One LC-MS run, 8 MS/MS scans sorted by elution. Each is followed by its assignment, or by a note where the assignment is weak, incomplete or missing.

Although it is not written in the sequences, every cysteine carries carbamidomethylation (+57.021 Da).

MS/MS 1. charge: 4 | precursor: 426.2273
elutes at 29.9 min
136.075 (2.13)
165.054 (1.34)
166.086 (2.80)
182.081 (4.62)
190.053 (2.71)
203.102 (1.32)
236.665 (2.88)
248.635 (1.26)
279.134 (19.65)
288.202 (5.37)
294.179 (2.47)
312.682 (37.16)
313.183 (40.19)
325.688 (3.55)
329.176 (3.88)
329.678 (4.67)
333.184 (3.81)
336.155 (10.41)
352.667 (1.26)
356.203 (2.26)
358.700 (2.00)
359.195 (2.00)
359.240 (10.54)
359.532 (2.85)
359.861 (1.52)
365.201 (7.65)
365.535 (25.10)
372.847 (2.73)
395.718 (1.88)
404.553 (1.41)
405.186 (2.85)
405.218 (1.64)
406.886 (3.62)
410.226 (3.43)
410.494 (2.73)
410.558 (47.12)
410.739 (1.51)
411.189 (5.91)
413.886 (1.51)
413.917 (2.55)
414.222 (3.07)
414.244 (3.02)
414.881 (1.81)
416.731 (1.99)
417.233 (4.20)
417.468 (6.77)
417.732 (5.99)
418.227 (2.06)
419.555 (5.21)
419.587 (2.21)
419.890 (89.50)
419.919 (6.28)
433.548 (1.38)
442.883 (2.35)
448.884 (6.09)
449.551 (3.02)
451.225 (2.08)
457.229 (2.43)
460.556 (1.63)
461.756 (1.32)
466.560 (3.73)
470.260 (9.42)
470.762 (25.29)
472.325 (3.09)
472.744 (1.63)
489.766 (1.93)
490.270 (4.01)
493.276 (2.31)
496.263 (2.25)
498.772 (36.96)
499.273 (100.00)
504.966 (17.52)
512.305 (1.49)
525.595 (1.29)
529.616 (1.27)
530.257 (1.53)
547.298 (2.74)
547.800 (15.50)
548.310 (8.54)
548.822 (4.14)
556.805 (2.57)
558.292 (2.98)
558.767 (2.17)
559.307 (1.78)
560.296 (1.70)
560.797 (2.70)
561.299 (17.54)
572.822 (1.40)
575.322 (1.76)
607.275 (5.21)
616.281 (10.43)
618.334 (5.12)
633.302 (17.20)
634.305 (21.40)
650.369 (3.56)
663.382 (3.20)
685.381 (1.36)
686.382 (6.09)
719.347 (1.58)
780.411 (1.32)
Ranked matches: {"KLPRACM(+15.99)ANGDLARL": 0.90}
Share of listed intensity explained: 4%; Measured neutral mass: 1700.880 Da; Order not fixed by the main ion series: K1-A8, N9-G10, R14-L15
Assignments: y2 +RL = 288.202 | y3 +A = 359.240 | y4 +L = 472.325 | y4^2 = 236.665 | y5^2 +D = 294.179 | b8^2 = 472.744 | b11-17^2 = 607.275 | parent-64^4 = 410.226

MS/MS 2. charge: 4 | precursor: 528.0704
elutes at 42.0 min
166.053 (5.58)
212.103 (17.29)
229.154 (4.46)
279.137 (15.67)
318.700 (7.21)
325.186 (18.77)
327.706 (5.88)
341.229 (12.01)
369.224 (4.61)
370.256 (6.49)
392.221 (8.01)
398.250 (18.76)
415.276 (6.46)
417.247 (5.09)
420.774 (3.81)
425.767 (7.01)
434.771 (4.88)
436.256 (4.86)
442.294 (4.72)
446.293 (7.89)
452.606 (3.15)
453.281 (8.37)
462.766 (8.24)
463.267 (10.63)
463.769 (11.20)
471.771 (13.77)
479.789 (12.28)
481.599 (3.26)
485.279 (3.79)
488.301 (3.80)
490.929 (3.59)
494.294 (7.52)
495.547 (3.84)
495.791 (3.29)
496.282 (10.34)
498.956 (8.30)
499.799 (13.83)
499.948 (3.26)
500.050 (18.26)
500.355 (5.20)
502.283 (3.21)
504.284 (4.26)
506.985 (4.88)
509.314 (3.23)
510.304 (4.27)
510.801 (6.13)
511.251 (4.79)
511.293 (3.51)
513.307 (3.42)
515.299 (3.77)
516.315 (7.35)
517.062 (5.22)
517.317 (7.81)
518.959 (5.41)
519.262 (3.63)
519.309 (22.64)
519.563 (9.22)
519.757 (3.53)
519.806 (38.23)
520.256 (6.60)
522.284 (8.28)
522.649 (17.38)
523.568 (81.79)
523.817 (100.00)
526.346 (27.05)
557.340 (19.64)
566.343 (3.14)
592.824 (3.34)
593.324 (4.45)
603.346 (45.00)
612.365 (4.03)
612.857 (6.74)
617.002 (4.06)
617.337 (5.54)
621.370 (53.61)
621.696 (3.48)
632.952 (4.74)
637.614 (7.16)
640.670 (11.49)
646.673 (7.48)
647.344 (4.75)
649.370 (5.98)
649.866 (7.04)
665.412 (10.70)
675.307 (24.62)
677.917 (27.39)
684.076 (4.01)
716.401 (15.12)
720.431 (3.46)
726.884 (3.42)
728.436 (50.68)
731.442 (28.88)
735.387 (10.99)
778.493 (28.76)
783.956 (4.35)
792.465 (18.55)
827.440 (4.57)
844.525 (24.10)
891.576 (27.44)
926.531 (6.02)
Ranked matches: {"RQIKQTLQTERNIIRVL": 0.99}
Share of listed intensity explained: 38%; Measured neutral mass: 2108.252 Da; Order not fixed by the main ion series: R1-I3, T9-E10, R11-I13, I14-L17
Assignments: y4 = 500.355 | y7^2 +RNI = 442.294 | y9^2 +TE = 557.340 | y10^2 +Q = 621.370 | y11^2 +L = 677.917 | y12^2 +T = 728.436 | y13^2 +Q = 792.465 | b3 +RQI = 398.250 | b4 +K = 526.346 | b5^2 +Q = 327.706 | b7^2 +TL = 434.771 | y10-18^2 = 612.365 | y10-17^2 = 612.857 | y13-17^2 = 783.956 | b4-17 = 509.314 | b5-18^2 = 318.700 | b6-18^2 = 369.224 | b7-18^2 = 425.767 | a3 = 370.256 | parent-18^4 = 523.568 | parent-17^4 = 523.817

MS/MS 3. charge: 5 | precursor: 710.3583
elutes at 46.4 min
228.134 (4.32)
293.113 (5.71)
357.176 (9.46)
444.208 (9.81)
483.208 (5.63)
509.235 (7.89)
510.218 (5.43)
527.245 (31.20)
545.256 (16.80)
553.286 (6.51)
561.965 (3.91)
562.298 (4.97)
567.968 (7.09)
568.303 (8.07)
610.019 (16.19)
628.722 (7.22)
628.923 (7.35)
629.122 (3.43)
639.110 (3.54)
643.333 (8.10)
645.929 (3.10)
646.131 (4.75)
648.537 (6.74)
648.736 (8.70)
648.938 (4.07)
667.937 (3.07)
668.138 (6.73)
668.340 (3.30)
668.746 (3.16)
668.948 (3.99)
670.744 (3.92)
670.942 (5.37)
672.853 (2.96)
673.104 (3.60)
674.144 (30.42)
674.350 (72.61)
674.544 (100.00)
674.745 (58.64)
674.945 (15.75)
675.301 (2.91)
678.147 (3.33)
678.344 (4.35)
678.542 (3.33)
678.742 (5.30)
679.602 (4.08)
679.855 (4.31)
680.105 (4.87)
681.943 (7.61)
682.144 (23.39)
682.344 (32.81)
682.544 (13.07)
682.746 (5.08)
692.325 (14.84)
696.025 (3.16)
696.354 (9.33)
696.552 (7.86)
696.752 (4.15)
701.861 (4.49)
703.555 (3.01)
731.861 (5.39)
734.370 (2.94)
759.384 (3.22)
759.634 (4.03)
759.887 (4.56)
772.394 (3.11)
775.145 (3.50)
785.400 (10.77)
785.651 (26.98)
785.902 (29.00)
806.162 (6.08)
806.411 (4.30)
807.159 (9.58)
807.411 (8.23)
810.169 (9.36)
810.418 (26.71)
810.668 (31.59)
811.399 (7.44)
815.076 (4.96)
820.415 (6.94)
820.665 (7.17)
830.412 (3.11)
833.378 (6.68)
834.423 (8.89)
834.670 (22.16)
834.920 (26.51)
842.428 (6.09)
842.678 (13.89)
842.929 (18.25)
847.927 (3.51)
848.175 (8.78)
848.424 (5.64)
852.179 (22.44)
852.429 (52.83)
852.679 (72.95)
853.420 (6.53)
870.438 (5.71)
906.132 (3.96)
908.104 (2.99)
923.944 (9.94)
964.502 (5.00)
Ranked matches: {"AAAGGSVGKKYDEIDSAPEEKARGITINTAHVEY": 0.60, "something else": 0.40}
Measured neutral mass: 3546.755 Da
Assignments: y7 = 833.378 | y15^3 = 567.968 | y17^2 +PE = 964.502 | y17^3 = 643.333 | y19^3 +SA = 696.025 | y20^3 +D = 734.370 | y22^3 +EI = 815.076 | y23^3 +D = 853.420 | y32^5 = 681.943 | b12^2 = 553.286 | b14^2 +EI = 674.350 | b15^2 +D = 731.861 | b19^2 = 923.944 | b25^3 = 834.423 | y2-18 = 293.113 | y15-17^2 = 842.929 | y15^3 13C = 568.303 | y32^5 13C = 682.144 | y32^5 13C2 = 682.344 | y32^5 13C3 = 682.544

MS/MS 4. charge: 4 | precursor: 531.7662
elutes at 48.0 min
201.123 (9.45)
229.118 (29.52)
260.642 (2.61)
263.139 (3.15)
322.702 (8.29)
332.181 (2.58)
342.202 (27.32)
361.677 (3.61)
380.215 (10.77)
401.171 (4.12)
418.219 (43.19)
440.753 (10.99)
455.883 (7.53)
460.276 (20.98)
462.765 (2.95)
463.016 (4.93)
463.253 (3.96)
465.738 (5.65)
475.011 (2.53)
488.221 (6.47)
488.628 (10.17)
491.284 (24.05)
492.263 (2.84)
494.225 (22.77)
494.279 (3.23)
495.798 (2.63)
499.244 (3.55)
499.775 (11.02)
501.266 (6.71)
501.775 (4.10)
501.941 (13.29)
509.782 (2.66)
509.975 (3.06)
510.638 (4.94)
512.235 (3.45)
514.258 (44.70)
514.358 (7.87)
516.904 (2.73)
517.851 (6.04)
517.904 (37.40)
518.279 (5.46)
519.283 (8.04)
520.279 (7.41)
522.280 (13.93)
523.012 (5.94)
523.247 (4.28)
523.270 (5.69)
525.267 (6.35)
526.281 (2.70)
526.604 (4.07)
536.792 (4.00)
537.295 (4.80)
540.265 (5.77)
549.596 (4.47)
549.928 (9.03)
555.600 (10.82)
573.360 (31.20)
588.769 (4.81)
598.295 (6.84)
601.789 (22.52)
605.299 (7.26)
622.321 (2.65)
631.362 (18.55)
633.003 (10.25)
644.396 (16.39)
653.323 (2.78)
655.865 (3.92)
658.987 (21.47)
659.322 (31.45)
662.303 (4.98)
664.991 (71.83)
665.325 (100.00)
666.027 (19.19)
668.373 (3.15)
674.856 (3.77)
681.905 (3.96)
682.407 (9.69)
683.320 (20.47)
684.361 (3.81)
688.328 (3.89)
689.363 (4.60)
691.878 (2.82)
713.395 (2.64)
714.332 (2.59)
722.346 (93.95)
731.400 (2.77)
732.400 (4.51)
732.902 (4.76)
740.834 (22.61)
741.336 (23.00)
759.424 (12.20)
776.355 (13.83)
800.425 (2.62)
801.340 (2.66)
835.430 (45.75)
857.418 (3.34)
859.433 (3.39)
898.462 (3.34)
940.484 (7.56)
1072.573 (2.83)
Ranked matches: {"AKGKPIM(+15.99)TDEDYDALKAEL": 0.90}
Share of listed intensity explained: 39%; Measured neutral mass: 2123.036 Da; Order not fixed by the main ion series: A1-D11, A17-E18
Assignments: y3 +AEL = 332.181 | y4 +K = 460.276 | y5 +L = 573.360 | y6 +A = 644.396 | y6^2 = 322.702 | y7 +D = 759.424 | y7^2 = 380.215 | b11^2 = 601.789 | b12^2 +Y = 683.320 | b12^3 = 455.883 | b13^2 +D = 740.834 | b13^3 = 494.225 | b14^2 +A = 776.355 | b14^3 = 517.904 | b15^3 +L = 555.600 | b16^3 +K = 598.295 | b18^3 +AE = 664.991 | b9-18 = 940.484 | b18^3 13C = 665.325 | b13^2 13C = 741.336

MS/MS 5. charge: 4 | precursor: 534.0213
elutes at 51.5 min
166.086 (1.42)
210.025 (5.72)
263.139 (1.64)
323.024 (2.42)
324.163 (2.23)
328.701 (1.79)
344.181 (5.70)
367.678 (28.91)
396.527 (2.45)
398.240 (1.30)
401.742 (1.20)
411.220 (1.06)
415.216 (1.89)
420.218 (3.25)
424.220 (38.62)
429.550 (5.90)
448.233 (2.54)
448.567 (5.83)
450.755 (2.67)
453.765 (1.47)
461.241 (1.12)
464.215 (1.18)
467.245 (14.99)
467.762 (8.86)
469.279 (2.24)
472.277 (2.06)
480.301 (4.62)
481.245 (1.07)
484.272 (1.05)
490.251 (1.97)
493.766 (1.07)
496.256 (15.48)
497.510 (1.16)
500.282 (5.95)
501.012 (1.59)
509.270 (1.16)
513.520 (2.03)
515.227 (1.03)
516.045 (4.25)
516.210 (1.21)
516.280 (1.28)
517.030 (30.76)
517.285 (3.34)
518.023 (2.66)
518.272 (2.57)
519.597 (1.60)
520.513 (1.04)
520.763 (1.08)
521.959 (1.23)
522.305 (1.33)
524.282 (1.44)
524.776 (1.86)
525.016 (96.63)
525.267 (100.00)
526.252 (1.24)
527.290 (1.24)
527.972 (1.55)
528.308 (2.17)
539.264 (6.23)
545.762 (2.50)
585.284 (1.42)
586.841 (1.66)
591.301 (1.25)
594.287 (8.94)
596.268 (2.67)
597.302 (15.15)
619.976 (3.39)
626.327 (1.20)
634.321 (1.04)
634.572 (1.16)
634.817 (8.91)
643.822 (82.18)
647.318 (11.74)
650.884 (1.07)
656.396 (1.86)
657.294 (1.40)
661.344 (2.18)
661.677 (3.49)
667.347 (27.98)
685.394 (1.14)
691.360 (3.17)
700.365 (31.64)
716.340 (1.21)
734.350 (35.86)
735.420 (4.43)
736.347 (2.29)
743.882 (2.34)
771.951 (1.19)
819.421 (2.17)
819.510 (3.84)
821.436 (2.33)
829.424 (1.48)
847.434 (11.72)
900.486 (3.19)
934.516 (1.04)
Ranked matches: {"EKGIDRFDEPVLSM(+15.99)RPLD": 0.99}
Share of listed intensity explained: 65%; Measured neutral mass: 2132.056 Da; Order not fixed by the main ion series: E1-D8, P16-L17
Assignments: y3 +PLD = 344.181 | y4 +R = 500.282 | y5 +M(+15.99) = 647.318 | y5^2 = 324.163 | y6 +S = 734.350 | y6^2 = 367.678 | y7 +L = 847.434 | y7^2 = 424.220 | b8^2 = 481.245 | b9^2 +E = 545.762 | b10^2 +P = 594.287 | b10^3 = 396.527 | b11^2 +V = 643.822 | b11^3 = 429.550 | b12^2 +L = 700.365 | b12^3 = 467.245 | b13^2 +S = 743.882 | b13^3 = 496.256 | b15^3 +M(+15.99)R = 597.302 | b17^3 +PL = 667.347 | y6-18 = 716.340 | b4-17 = 411.220 | b5-18 = 525.267 | b5-17 = 526.252 | b5-18^2 = 263.139 | b7-17 = 829.424 | b7-17^2 = 415.216 | b10-18^2 = 585.284 | b11-18^2 = 634.817 | b12-18^2 = 691.360 | parent-64^4 = 518.023 | parent-64^4 13C = 518.272

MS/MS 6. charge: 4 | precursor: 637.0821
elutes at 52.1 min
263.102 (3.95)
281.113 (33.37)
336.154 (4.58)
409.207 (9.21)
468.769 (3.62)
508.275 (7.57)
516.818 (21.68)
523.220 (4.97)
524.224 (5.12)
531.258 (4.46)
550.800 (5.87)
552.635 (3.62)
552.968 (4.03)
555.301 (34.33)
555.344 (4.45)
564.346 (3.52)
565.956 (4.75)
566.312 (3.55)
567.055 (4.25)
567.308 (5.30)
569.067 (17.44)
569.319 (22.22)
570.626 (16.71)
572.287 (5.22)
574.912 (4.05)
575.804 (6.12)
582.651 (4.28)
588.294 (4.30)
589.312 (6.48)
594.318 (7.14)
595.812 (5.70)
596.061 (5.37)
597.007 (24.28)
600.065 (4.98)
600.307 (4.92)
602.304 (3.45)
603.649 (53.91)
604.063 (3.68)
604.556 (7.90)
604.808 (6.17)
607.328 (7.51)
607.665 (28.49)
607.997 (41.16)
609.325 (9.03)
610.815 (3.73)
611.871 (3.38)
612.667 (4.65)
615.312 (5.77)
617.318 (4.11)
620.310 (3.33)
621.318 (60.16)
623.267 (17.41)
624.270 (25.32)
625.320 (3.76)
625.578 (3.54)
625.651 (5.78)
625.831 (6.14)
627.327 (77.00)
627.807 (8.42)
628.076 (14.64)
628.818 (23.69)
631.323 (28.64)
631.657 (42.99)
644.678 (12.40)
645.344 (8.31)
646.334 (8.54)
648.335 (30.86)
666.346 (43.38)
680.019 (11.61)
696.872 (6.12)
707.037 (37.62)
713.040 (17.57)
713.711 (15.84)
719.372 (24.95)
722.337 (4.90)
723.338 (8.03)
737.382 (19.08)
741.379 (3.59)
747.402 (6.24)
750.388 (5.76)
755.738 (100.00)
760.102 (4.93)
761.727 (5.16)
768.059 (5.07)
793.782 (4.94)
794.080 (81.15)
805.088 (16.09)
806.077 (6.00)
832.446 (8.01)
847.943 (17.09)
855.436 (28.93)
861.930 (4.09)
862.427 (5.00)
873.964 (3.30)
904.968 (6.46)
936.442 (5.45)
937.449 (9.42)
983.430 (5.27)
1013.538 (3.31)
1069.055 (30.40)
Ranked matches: {"GPRGLM(+15.99)PNPKAGTVTTDVAGTVKDF": 0.90}
Share of listed intensity explained: 44%; Measured neutral mass: 2544.299 Da; Order not fixed by the main ion series: G1-K10, A11-V14, T16-D17
Assignments: y2 +DF = 281.113 | y3 +K = 409.207 | y4 +V = 508.275 | y5 +T = 609.325 | y6 +G = 666.346 | y7 +A = 737.382 | y15^2 = 741.379 | b14^2 = 696.872 | b15^2 +T = 747.402 | b17^2 +TD = 855.436 | b17^3 = 570.626 | b18^2 +V = 904.968 | b18^3 = 603.649 | b19^3 +A = 627.327 | b20^3 +G = 646.334 | b21^3 +T = 680.019 | b22^2 +V = 1069.055 | b22^3 = 713.040 | b23^3 +K = 755.738 | b24^3 +D = 794.080 | y2-18 = 263.102 | y6-18 = 648.335 | y7-18 = 719.372

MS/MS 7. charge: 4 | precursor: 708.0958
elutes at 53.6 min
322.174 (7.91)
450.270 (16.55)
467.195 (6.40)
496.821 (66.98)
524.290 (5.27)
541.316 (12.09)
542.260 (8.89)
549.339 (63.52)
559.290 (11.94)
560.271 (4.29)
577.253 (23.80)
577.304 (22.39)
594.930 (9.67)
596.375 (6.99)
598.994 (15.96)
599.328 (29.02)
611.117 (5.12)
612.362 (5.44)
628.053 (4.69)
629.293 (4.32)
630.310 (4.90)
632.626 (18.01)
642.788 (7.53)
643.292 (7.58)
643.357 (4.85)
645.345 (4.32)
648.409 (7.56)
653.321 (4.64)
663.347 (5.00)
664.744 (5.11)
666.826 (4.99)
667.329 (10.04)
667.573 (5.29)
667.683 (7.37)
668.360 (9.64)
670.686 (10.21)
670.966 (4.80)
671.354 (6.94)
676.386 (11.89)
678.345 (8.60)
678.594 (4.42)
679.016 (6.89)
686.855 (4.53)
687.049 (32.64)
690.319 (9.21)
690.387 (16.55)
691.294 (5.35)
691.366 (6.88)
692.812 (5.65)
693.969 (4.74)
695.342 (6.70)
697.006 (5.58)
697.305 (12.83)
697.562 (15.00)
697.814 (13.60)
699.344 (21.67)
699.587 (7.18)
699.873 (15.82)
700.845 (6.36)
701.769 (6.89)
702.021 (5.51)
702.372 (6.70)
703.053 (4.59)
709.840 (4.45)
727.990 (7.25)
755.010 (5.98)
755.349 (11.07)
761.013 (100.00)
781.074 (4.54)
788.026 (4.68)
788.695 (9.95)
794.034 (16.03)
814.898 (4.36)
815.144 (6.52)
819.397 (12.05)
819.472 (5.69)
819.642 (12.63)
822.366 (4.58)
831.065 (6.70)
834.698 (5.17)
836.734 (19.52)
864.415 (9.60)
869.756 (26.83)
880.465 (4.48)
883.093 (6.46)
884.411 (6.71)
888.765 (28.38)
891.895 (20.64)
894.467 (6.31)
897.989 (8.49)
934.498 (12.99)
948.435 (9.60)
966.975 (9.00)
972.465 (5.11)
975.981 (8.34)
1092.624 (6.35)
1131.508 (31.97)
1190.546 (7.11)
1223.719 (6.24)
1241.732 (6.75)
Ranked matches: {"ASRAEAEAAIDHM(+15.99)NNGQIDGNVVKVGF": 0.90}
Share of listed intensity explained: 34%; Measured neutral mass: 2828.354 Da; Order not fixed by the main ion series: A1-Q17, G20-N21
Assignments: y3 +VGF = 322.174 | y4 +K = 450.270 | y5 +V = 549.339 | y6 +V = 648.409 | y8 +GN = 819.472 | y9 +D = 934.498 | y10^2 +I = 524.290 | b17^2 = 891.895 | b17^3 = 594.930 | b18^2 +I = 948.435 | b18^3 = 632.626 | b19^3 +D = 670.966 | b21^3 +GN = 727.990 | b22^3 +V = 761.013 | b23^2 +V = 1190.546 | b23^3 = 794.034 | b24^3 +K = 836.734 | b25^3 +V = 869.756 | b26^3 +G = 888.765 | y16-17^2 = 864.415

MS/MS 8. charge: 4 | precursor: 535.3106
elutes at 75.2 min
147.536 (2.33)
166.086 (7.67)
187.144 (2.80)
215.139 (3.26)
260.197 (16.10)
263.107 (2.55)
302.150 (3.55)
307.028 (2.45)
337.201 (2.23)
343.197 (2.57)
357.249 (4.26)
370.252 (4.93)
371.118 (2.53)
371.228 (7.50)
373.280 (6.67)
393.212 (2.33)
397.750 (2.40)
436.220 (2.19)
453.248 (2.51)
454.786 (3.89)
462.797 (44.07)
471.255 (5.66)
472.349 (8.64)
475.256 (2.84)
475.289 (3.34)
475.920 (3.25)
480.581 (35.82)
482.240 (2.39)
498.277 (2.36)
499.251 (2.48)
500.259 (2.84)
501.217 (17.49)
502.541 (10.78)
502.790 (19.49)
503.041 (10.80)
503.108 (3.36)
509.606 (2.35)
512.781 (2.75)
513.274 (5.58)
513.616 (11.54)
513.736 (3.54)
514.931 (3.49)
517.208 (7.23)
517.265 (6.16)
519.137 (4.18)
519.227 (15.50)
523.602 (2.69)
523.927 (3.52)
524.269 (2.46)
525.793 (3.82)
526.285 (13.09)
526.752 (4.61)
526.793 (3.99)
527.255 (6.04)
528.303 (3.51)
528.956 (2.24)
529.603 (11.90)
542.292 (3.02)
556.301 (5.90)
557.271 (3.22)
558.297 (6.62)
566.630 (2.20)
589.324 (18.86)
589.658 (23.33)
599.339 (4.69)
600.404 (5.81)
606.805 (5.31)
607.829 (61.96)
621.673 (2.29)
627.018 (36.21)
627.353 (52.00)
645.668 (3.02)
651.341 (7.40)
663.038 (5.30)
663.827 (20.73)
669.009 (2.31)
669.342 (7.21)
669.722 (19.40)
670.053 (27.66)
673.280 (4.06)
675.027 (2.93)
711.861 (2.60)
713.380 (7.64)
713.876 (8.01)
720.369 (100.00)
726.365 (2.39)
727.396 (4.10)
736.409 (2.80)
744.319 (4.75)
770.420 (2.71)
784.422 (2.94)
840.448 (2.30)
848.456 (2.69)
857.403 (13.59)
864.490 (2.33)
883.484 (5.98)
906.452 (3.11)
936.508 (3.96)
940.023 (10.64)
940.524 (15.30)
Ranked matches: {"NLKEHPEIPGVPNLQVIKL": 0.90}
Share of listed intensity explained: 45%; Measured neutral mass: 2137.213 Da; Order not fixed by the main ion series: N1-G10, P12-N13
Assignments: y2 +KL = 260.197 | y3 +I = 373.280 | y3^2 = 187.144 | y4 +V = 472.349 | y5 +Q = 600.404 | y6^2 +L = 357.249 | y8^2 +PN = 462.797 | b10^2 = 558.297 | b11^2 +V = 607.829 | b13^2 +PN = 713.380 | b13^3 = 475.920 | b14^3 +L = 513.616 | b15^3 +Q = 556.301 | b16^2 +V = 883.484 | b16^3 = 589.324 | b17^2 +I = 940.023 | b17^3 = 627.018 | b18^3 +K = 669.722 | int(LKE) = 371.228 | int(PNLQ) = 453.248 | b16^3 13C = 589.658 | b17^3 13C = 627.353 | b18^3 13C = 670.053 | b13^2 13C = 713.876 | b17^2 13C = 940.524

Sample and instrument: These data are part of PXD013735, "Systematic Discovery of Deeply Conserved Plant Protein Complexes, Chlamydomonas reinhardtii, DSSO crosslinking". The sample was sourced from Chlamydomonas reinhardtii. Sample details: run type: fraction series; strain: UTEX 90; material: whole-cell native extract; treatment: DSSO crosslinking (0.5 mM, 1 hour); extract: size exclusion chromatography fraction of native extract; fraction: SEC fraction 6. Proteins were proteolysed with chymotrypsin. The peptide ions were fragmented by CID; the mass spectrometer was Orbitrap Fusion Lumos.